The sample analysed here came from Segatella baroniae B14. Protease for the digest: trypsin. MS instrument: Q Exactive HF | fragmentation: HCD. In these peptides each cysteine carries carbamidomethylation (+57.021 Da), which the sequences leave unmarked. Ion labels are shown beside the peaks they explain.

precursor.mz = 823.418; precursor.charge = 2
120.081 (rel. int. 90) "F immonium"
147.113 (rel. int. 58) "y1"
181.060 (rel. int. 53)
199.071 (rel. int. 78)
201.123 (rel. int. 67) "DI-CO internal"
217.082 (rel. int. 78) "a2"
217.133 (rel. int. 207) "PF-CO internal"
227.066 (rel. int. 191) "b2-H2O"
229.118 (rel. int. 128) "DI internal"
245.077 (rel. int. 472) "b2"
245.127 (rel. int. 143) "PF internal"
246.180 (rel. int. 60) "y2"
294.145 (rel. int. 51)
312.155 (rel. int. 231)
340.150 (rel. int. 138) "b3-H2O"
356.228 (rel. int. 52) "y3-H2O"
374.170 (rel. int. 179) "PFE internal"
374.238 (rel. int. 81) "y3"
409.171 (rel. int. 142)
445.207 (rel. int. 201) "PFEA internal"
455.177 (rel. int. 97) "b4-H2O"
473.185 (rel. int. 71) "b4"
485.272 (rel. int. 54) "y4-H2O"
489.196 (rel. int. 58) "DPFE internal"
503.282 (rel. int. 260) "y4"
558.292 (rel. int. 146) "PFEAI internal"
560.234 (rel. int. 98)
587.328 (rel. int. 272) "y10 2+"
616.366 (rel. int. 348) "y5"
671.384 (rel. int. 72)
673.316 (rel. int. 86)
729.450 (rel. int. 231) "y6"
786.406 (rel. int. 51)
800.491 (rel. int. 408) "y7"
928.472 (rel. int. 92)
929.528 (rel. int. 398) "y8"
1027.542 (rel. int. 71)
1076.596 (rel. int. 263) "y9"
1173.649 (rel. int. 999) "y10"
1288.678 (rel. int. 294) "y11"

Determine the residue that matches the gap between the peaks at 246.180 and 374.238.
The gap is 128.058, which matches glutamine (Q), residue mass 128.059.

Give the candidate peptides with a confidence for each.
EDIDPFEAIIEQVK, very strong